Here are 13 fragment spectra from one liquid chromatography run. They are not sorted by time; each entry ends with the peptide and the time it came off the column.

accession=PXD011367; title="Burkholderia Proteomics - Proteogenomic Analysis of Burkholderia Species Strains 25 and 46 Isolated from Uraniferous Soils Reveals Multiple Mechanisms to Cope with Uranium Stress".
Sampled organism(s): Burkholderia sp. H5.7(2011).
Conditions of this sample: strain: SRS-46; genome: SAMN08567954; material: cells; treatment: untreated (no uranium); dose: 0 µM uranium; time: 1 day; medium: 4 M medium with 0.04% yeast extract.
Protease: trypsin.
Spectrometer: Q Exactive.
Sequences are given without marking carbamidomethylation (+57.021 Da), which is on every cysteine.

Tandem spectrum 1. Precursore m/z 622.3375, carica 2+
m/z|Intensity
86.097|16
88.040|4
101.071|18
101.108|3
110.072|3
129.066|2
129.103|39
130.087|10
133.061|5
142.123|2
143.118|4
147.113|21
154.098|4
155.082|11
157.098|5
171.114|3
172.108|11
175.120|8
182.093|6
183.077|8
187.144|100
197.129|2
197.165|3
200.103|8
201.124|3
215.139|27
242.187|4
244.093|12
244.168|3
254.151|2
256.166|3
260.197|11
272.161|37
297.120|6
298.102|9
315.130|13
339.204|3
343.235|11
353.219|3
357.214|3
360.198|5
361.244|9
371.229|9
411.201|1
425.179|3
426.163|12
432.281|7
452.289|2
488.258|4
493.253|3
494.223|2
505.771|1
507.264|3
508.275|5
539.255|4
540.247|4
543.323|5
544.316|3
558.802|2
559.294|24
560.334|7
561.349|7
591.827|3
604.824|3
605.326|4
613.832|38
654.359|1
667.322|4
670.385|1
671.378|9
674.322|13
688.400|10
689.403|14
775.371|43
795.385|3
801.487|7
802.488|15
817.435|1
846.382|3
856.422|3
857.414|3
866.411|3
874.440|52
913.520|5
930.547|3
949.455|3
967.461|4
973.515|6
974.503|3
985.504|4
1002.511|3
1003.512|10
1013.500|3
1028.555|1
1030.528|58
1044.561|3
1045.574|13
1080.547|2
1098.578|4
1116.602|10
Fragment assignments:
147.113 y1+ +K
260.197 y2+ +L
361.244 y3+ +T
432.281 y4+ +A
688.400 y6+ +QQ
801.487 y7+ +L
1044.561 y9+ +DQ
200.103 b2+ +QA
315.130 b3+ +D
129.103 y1-H2O+
130.087 y1-NH3+
242.187 y2-H2O+
343.235 y3-H2O+
272.161 y5-NH3++
670.385 y6-H2O+
671.378 y6-NH3+
1098.578 y10-NH3+
182.093 b2-H2O+
183.077 b2-NH3+
297.120 b3-H2O+
298.102 b3-NH3+
425.179 b4-H2O+
426.163 b4-NH3+
101.071 a1+
172.108 a2+
86.097 Imm-L/I
88.040 Imm-D
101.108 Imm-K
Best match: QADQLQQATLK
Match confidence: firm
RT (min): 26.2

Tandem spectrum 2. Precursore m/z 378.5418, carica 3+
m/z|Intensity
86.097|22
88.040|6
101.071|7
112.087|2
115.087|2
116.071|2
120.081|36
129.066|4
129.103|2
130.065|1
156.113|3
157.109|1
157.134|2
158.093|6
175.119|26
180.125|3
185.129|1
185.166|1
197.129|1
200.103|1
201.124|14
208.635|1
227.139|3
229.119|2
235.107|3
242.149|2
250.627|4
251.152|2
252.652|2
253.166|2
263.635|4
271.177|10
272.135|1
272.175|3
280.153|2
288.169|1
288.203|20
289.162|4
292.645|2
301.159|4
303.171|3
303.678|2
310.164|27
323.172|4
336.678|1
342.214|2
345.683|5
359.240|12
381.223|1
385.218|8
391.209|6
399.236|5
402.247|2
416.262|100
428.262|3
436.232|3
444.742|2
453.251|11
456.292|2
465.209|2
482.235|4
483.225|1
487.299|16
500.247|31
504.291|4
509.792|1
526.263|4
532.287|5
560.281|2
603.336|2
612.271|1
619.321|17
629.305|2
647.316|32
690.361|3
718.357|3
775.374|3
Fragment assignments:
175.119 y1+ +R
288.203 y2+ +L
359.240 y3+ +A
180.125 y3++
416.262 y4+ +G
208.635 y4++
487.299 y5+ +A
453.251 y8++ +RDF
509.792 y9++ +L
229.119 b2+ +DL
385.218 b3+ +R
500.247 b4+ +D
250.627 b4++
647.316 b5+ +F
718.357 b6+ +A
775.374 b7+ +G
157.109 y1-H2O+
158.093 y1-NH3+
271.177 y2-NH3+
342.214 y3-NH3+
399.236 y4-NH3+
444.742 y8-NH3++
482.235 b4-H2O+
483.225 b4-NH3+
629.305 b5-H2O+
88.040 a1+
201.124 a2+
619.321 a5+
690.361 a6+
101.071 internal AG-CO
129.066 internal AG
157.134 internal AL-CO
185.129 internal AL
200.103 internal AGA
242.149 internal GAL
272.135 internal RD
532.287 internal LRDF
86.097 Imm-L/I
112.087 Imm-R-NH3
120.081 Imm-F
Best match: DLRDFAGALR
Match confidence: firm
RT (min): 39.0

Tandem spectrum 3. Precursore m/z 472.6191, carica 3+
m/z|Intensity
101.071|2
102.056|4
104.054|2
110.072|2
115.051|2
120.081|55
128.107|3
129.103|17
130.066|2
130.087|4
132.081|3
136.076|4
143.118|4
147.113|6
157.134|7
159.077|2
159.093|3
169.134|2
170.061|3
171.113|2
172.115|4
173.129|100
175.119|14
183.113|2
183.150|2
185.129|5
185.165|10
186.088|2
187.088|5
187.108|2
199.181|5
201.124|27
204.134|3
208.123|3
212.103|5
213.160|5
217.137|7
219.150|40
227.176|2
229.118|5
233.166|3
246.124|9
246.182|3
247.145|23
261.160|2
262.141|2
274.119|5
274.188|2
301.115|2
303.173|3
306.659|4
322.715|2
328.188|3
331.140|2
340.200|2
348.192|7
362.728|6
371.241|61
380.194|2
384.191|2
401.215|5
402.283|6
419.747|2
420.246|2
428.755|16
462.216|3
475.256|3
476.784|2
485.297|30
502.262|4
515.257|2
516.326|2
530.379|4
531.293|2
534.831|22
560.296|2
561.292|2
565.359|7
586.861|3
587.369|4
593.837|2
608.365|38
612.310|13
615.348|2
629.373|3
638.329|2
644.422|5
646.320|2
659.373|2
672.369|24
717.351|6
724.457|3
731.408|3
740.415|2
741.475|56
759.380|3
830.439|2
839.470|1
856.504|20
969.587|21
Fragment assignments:
175.119 y1+ +R
274.188 y2+ +V
402.283 y3+ +K
530.379 y4+ +K
644.422 y5+ +N
322.715 y5++
741.475 y6+ +P
371.241 y6++
856.504 y7+ +D
428.755 y7++
969.587 y8+ +I
485.297 y8++
534.831 y9++ +V
608.365 y10++ +F
201.124 b2+ +SL
348.192 b3+ +F
362.728 y6-NH3++
839.470 y7-NH3+
419.747 y7-H2O++
420.246 y7-NH3++
476.784 y8-NH3++
183.113 b2-H2O+
173.129 a2+
185.165 internal VI-CO
212.103 internal PN
213.160 internal VI
219.150 internal FV-CO
229.118 internal ID
233.166 internal LF-CO
247.145 internal FV
261.160 internal LF
328.188 internal VID
340.200 internal PNK
475.256 internal FVID
120.081 Imm-F
Best match: SLFVIDPNKKVR
Match confidence: firm
Probably mixed in: LLADIDAGR (2+, m/z 472.27): b2+ 227.176, y5+ 531.293, y6+ 646.320, y7+ 717.351, y8+ 830.439
RT (min): 32.1

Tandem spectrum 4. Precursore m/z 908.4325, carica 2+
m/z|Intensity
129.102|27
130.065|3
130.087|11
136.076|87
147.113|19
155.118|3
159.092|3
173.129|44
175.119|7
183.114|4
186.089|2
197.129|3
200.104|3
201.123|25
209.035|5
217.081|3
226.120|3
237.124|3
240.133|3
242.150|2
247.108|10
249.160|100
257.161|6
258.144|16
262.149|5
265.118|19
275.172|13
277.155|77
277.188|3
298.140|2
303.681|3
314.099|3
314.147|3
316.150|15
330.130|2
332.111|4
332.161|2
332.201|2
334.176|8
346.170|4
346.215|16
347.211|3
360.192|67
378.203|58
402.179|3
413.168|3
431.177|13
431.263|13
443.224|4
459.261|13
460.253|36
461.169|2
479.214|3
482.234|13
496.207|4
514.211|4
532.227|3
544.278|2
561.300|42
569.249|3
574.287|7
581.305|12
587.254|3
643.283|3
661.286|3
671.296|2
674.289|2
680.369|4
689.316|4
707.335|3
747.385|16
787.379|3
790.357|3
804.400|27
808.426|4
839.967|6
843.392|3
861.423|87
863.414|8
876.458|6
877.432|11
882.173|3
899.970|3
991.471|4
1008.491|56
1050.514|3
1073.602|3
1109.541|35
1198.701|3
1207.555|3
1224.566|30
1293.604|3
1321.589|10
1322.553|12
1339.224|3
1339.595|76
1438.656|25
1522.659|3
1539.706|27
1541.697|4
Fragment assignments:
147.113 y1+ +K
275.172 y2+ +Q
460.253 y4+ +NA
561.300 y5+ +T
747.385 y6+ +W
804.400 y7+ +G
861.423 y8+ +G
1008.491 y9+ +F
1109.541 y10+ +T
1224.566 y11+ +D
1339.595 y12+ +D
1438.656 y13+ +V
1539.706 y14+ +T
277.155 b2+ +LY
378.203 b3+ +T
1541.697 b14+
129.102 y1-H2O+
130.087 y1-NH3+
257.161 y2-H2O+
258.144 y2-NH3+
443.224 y4-NH3+
544.278 y5-NH3+
787.379 y7-NH3+
991.471 y9-NH3+
1321.589 y12-H2O+
360.192 b3-H2O+
459.261 b4-H2O+
574.287 b5-H2O+
689.316 b6-H2O+
790.357 b7-H2O+
249.160 a2+
173.129 internal TV-CO
183.114 internal TV-H2O
186.089 internal NA
200.104 internal AQ
201.123 internal TV
217.081 internal DT
237.124 internal YT-CO
247.108 internal YT-H2O
265.118 internal YT
298.140 internal TVD-H2O
314.099 internal DDT-H2O
314.147 internal NAQ
316.150 internal TVD
330.130 internal VDD
332.111 internal DDT
402.179 internal WTN
431.177 internal TVDD
479.214 internal YTVD
136.076 Imm-Y
159.092 Imm-W
Best match: LYTVDDTFGGWTNAQK
Match confidence: firm
RT (min): 44.1

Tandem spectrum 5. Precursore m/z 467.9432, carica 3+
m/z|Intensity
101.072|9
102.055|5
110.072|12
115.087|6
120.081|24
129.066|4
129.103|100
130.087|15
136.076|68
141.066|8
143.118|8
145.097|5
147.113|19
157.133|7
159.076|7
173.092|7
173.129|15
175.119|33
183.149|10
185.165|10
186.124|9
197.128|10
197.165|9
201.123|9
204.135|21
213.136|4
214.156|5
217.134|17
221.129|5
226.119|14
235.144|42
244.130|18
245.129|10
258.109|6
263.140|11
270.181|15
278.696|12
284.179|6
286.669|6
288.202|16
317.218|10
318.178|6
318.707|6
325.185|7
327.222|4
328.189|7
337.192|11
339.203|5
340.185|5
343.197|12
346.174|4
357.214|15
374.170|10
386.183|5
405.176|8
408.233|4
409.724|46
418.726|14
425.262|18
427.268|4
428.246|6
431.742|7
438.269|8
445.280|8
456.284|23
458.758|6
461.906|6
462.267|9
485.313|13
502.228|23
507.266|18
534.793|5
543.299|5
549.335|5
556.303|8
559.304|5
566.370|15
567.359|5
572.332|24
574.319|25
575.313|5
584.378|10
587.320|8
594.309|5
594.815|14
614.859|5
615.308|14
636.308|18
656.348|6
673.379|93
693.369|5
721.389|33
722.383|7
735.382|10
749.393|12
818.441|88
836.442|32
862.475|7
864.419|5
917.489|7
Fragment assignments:
147.113 y1+ +K
204.135 y2+ +G
317.218 y3+ +I
445.280 y4+ +Q
574.319 y5+ +E
721.389 y6+ +F
818.441 y7+ +P
409.724 y7++
357.214 b3+ +KLD
485.313 b4+ +K
584.378 b5+ +V
543.299 b9++
129.103 y1-H2O+
130.087 y1-NH3+
186.124 y2-H2O+
427.268 y4-H2O+
428.246 y4-NH3+
556.303 y5-H2O+
339.203 b3-H2O+
340.185 b3-NH3+
566.370 b5-H2O+
284.179 b5-NH3++
534.793 b9-NH3++
462.267 prec-NH3+++
343.197 internal DKV
374.170 internal PFE
405.176 internal FEQ
456.284 internal LDKV
502.228 internal PFEQ
101.072 Imm-Q
102.055 Imm-E
120.081 Imm-F
Best match: KLDKVPFEQIGK
Match confidence: firm
RT (min): 30.3

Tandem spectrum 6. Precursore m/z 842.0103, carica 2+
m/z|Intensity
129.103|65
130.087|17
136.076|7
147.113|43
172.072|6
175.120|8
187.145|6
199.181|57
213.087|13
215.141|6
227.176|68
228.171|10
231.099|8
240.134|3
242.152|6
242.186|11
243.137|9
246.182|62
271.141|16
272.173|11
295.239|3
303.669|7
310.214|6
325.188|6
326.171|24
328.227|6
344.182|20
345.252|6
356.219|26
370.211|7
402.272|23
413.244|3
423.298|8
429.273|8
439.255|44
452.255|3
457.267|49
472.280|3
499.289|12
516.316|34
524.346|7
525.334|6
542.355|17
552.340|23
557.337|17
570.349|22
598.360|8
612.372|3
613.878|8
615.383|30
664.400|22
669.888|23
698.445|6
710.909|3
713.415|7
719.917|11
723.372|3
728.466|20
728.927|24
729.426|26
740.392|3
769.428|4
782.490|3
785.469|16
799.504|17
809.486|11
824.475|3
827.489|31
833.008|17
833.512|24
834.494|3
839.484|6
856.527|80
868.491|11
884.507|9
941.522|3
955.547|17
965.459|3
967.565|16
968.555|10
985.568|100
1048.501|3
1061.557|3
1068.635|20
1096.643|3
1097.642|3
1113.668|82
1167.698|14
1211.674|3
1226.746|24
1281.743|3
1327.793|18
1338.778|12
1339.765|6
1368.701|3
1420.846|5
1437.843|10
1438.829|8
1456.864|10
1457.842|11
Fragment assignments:
147.113 y1+ +K
246.182 y2+ +V
345.252 y3+ +V
402.272 y4+ +G
516.316 y5+ +N
615.383 y6+ +V
728.466 y7+ +I
799.504 y8+ +A
856.527 y9+ +G
985.568 y10+ +E
1113.668 y11+ +K
557.337 y11++
1226.746 y12+ +L
613.878 y12++
1327.793 y13+ +T
664.400 y13++
728.927 y14++ +E
785.469 y15++ +L
227.176 b2+ +LL
356.219 b3+ +E
457.267 b4+ +T
570.349 b5+ +L
698.445 b6+ +K
827.489 b7+ +E
884.507 b8+ +G
955.547 b9+ +A
1068.635 b10+ +I
1167.698 b11+ +V
1281.743 b12+ +N
1338.778 b13+ +G
669.888 b13++
1437.843 b14+ +V
129.103 y1-H2O+
130.087 y1-NH3+
228.171 y2-H2O+
499.289 y5-NH3+
598.360 y6-NH3+
967.565 y10-H2O+
968.555 y10-NH3+
1096.643 y11-NH3+
1438.829 y14-H2O+
719.917 y14-H2O++
439.255 b4-H2O+
552.340 b5-H2O+
809.486 b7-H2O+
710.909 b14-NH3++
199.181 a2+
328.227 a3+
429.273 a4+
542.355 a5+
833.008 prec-H2O++
172.072 internal NG
187.145 internal TL-CO
213.087 internal ET-H2O
215.141 internal TL
231.099 internal ET
242.152 internal GAI
242.186 internal LK
243.137 internal LE
271.141 internal VNG
326.171 internal LET-H2O
344.182 internal LET
370.211 internal VNGV
472.280 internal ETLK
729.426 y14++ 13C
833.512 prec-H2O++ 13C
1097.642 y11-NH3+ 13C
Best match: LLETLKEGAIVNGVVK
Match confidence: firm
RT (min): 39.2

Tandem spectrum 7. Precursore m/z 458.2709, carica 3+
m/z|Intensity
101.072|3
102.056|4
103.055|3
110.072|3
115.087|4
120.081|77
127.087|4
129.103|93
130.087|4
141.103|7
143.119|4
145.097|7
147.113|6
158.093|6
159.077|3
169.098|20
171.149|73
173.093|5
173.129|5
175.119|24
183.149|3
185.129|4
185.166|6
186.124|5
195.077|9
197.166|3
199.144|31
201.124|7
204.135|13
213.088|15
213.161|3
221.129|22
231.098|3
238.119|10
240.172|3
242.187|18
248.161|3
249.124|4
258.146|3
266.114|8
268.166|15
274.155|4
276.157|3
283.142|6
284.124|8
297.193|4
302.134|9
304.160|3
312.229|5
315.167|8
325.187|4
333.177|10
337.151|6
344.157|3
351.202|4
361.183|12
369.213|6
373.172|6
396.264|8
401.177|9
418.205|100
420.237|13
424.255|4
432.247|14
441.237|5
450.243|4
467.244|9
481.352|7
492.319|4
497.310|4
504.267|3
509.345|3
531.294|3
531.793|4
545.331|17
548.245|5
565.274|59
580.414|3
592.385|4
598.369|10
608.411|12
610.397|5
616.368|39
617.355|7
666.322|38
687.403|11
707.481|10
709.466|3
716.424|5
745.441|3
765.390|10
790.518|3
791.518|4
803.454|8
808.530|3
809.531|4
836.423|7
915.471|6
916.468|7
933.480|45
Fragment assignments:
175.119 y1+ +R
304.160 y2+ +E
361.183 y3+ +G
418.205 y4+ +G
565.274 y5+ +F
283.142 y5++
666.322 y6+ +T
765.390 y7+ +V
836.423 y8+ +A
933.480 y9+ +P
467.244 y9++
531.294 y10++ +K
199.144 b2+ +VV
312.229 b3+ +L
608.411 b6+ +KPA
707.481 b7+ +V
808.530 b8+ +T
158.093 y1-NH3+
344.157 y3-NH3+
401.177 y4-NH3+
548.245 y5-NH3+
915.471 y9-H2O+
790.518 b8-H2O+
171.149 a2+
141.103 internal PA-CO
169.098 internal PA
173.129 internal VT-CO
185.166 internal VL-CO
201.124 internal VT
213.161 internal VL
221.129 internal TF-CO
242.187 internal LK
249.124 internal TF
268.166 internal PAV
297.193 internal KPA
369.213 internal PAVT
396.264 internal KPAV
102.056 Imm-E
120.081 Imm-F
531.793 y10++ 13C
916.468 y9-H2O+ 13C
Best match: VVLKPAVTFGGER
Match confidence: firm
RT (min): 32.6

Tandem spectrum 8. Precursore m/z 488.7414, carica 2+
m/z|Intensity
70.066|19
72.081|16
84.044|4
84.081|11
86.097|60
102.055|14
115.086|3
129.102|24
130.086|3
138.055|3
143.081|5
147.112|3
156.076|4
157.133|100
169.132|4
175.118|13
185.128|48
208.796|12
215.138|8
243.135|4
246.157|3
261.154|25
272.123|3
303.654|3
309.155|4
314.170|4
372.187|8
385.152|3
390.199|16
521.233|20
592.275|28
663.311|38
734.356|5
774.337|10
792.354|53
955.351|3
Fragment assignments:
147.112 y1+ +K
261.154 y3+ +GG
390.199 y4+ +E
521.233 y5+ +M
592.275 y6+ +A
663.311 y7+ +A
792.354 y8+ +E
185.128 b2+ +AL
314.170 b3+ +E
129.102 y1-H2O+
130.086 y1-NH3+
372.187 y4-H2O+
774.337 y8-H2O+
157.133 a2+
115.086 internal AA-CO
143.081 internal AA
215.138 internal LE-CO
243.135 internal LE
272.123 internal EAA
84.044 Imm-E-H2O
84.081 Imm-K-NH3
86.097 Imm-L/I
102.055 Imm-E
Best match: ALEAAMEGGK
Match confidence: firm
RT (min): 25.1

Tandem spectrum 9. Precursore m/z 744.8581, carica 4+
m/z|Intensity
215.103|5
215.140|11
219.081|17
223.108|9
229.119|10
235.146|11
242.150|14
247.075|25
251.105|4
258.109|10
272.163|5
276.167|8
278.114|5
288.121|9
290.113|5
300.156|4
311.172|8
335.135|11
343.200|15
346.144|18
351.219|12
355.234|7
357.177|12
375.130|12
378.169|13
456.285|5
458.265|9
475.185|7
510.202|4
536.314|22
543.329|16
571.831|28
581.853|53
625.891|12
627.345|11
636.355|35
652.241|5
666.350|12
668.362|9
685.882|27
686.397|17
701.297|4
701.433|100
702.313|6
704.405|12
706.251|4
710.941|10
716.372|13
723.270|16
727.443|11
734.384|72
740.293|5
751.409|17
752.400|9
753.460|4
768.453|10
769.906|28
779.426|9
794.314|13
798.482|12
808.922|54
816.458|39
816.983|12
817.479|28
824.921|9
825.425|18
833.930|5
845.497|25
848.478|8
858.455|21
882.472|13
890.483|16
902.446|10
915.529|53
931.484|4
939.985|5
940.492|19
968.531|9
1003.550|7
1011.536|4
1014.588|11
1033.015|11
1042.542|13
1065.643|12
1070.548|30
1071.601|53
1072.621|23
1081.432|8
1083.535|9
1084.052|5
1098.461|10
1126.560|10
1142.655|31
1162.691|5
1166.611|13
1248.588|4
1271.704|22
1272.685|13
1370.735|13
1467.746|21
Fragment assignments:
276.167 y2+ +TR
701.433 y6+
351.219 y6++
816.458 y7+ +D
915.529 y8+ +V
458.265 y8++
1014.588 y9+ +V
1071.601 y10+ +G
536.314 y10++
1142.655 y11+ +A
571.831 y11++
1271.704 y12+ +E
636.355 y12++
685.882 y13++ +V
751.409 y14++ +M
808.922 y15++ +D
858.455 y16++ +V
939.985 y17++ +Y
1033.015 y19++ +GE
1083.535 y20++ +T
335.135 b3+ +GNY
740.293 b7+
1098.461 b11+
627.345 y12-H2O++
931.484 y17-NH3++
375.130 b4-NH3+
652.241 b6-NH3+
723.270 b7-NH3+
794.314 b8-NH3+
1081.432 b11-NH3+
215.103 internal VD
219.081 internal DM-CO
229.119 internal VE
247.075 internal DM
258.109 internal EAG
278.114 internal NY
288.121 internal TGE
300.156 internal VEA
346.144 internal VDM
357.177 internal VEAG
378.169 internal YVD
475.185 internal DMVE
Best match: GNYGYNAATGEYVDMVEAGVVDPTKVTR
Match confidence: firm
Probably mixed in: TLQLIQAPGFYDALTAQTKR (3+, m/z 745.75): b2+ 215.140, b3+ 343.200, b4+ 456.285, y6+ 704.405, y9+ 1003.550, y10+ 1166.611
RT (min): 47.7

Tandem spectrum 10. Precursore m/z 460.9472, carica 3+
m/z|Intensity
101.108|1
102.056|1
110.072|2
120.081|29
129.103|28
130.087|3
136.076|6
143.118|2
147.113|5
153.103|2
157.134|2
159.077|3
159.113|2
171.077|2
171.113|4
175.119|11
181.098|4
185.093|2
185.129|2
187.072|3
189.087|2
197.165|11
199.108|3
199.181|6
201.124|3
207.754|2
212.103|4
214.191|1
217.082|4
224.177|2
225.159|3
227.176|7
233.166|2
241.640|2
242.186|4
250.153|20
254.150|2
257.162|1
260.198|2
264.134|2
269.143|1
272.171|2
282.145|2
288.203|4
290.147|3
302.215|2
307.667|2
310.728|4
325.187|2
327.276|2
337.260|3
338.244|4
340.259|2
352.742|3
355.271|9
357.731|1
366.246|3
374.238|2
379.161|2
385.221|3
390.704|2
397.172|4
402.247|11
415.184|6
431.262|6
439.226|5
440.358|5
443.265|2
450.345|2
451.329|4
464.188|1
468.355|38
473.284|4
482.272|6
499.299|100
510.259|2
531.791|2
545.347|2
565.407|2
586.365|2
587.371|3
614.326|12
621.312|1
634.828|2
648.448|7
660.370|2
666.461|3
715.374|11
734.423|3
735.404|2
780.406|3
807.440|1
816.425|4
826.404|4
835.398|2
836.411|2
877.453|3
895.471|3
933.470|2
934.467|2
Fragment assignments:
175.119 y1+ +R
288.203 y2+ +L
402.247 y3+ +N
499.299 y4+ +P
250.153 y4++
614.326 y5+ +D
307.667 y5++
715.374 y6+ +T
816.425 y7+ +T
242.186 b2+ +KL
355.271 b3+ +I
468.355 b4+ +L
565.407 b5+ +P
666.461 b6+ +T
385.221 y3-NH3+
482.272 y4-NH3+
241.640 y4-NH3++
895.471 y8-H2O+
224.177 b2-H2O+
225.159 b2-NH3+
337.260 b3-H2O+
338.244 b3-NH3+
450.345 b4-H2O+
451.329 b4-NH3+
648.448 b6-H2O+
101.108 a1+
214.191 a2+
327.276 a3+
440.358 a4+
171.113 internal PT-CO
181.098 internal PT-H2O
189.087 internal TD-CO
199.108 internal PT
199.181 internal LI-CO
212.103 internal PN
217.082 internal TD
227.176 internal LI
325.187 internal PNL
340.259 internal LIL
415.184 internal PTTD
Best match: KLILPTTDPNLR
Match confidence: firm
RT (min): 34.3

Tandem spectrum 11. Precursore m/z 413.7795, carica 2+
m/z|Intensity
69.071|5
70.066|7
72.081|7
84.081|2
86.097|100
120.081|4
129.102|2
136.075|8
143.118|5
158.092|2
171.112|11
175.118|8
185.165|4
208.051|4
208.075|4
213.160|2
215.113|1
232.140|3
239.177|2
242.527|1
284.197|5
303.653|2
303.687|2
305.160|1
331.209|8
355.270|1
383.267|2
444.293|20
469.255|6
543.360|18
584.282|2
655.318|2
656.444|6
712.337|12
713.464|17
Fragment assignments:
175.118 y1+ +R
232.140 y2+ +G
331.209 y3+ +V
444.293 y4+ +L
543.360 y5+ +V
656.444 y6+ +L
713.464 y7+ +G
171.112 b2+ +IG
284.197 b3+ +L
383.267 b4+ +V
158.092 y1-NH3+
215.113 y2-NH3+
143.118 a2+
355.270 a4+
185.165 internal LV-CO
213.160 internal LV
72.081 Imm-V
86.097 Imm-L/I
Best match: IGLVLVGR
Match confidence: firm
Probably mixed in: IGADFFR (2+, m/z 413.22): y3+ 469.255, y4+ 584.282, y5+ 655.318, y6+ 712.337
RT (min): 38.9

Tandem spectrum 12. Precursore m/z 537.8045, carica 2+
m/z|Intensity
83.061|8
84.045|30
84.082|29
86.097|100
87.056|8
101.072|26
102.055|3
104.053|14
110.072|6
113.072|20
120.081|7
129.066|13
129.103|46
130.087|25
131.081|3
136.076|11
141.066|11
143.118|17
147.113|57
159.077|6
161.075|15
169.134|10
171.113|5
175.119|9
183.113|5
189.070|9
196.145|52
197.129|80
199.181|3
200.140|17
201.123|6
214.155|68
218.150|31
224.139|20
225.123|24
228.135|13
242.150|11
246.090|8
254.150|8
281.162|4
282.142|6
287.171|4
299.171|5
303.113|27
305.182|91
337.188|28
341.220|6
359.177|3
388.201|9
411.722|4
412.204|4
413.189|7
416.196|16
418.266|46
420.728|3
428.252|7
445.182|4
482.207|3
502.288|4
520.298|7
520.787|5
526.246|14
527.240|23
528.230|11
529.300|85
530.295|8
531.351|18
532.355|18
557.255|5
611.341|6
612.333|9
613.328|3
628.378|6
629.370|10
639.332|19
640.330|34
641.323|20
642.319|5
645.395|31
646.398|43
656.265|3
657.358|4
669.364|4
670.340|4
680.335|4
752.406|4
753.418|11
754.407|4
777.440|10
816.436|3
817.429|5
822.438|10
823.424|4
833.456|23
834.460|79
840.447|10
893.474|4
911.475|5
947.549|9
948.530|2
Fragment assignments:
147.113 y1+ +K
218.150 y2+ +A
305.182 y3+ +S
418.266 y4+ +I
531.351 y5+ +I
645.395 y6+ +N
833.456 y8+ +GM
242.150 b2+ +QL
299.171 b3+ +G
129.103 y1-H2O+
130.087 y1-NH3+
200.140 y2-H2O+
201.123 y2-NH3+
287.171 y3-H2O+
816.436 y8-NH3+
224.139 b2-H2O+
225.123 b2-NH3+
281.162 b3-H2O+
282.142 b3-NH3+
412.204 b4-H2O+
413.189 b4-NH3+
526.246 b5-H2O+
639.332 b6-H2O+
752.406 b7-H2O+
911.475 b9-NH3+
101.072 a1+
214.155 a2+
131.081 internal SA-CO
141.066 internal SA-H2O
143.118 internal LG-CO
159.077 internal SA
161.075 internal GM-CO
171.113 internal LG
189.070 internal GM
228.135 internal NI
246.090 internal MN
303.113 internal GMN
341.220 internal NII
359.177 internal MNI
416.196 internal LGMN
428.252 internal NIIS
84.045 Imm-Q-NH3
84.082 Imm-K-NH3
86.097 Imm-L/I
87.056 Imm-N
104.053 Imm-M
Best match: QLGMNIISAK
Match confidence: firm
RT (min): 35.6

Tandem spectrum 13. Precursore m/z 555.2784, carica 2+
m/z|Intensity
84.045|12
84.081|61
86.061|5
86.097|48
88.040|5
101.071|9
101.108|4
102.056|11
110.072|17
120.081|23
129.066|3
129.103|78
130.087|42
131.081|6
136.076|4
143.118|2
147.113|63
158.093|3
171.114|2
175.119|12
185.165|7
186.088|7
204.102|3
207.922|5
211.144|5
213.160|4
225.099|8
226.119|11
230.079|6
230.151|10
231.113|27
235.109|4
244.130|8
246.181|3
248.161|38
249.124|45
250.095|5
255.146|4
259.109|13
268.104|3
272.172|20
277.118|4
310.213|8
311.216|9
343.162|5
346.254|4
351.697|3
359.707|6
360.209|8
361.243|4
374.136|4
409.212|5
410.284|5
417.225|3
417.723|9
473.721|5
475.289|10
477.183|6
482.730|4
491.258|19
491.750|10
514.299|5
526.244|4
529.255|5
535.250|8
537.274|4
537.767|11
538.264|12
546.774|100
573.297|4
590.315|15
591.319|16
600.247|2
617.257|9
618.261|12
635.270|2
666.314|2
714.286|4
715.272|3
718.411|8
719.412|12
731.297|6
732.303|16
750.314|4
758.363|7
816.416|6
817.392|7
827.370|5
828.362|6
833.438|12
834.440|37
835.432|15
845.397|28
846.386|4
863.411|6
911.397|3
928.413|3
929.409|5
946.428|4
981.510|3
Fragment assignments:
147.113 y1+ +K
248.161 y2+ +T
361.243 y3+ +L
475.289 y4+ +N
590.315 y5+ +D
718.411 y6+ +K
359.707 y6++
833.438 y7+ +D
417.225 y7++
277.118 b2+ +EF
635.270 b5+ +DKD
129.103 y1-H2O+
130.087 y1-NH3+
230.151 y2-H2O+
816.416 y7-NH3+
259.109 b2-H2O+
374.136 b3-H2O+
617.257 b5-H2O+
731.297 b6-H2O+
946.428 b8-NH3+
102.056 a1+
249.124 a2+
230.079 internal DN
244.130 internal DK
343.162 internal DNL
84.045 Imm-E-H2O
84.081 Imm-K-NH3
86.097 Imm-L/I
88.040 Imm-D
101.108 Imm-K
120.081 Imm-F
Best match: EFDKDNLTK
Match confidence: firm
RT (min): 22.7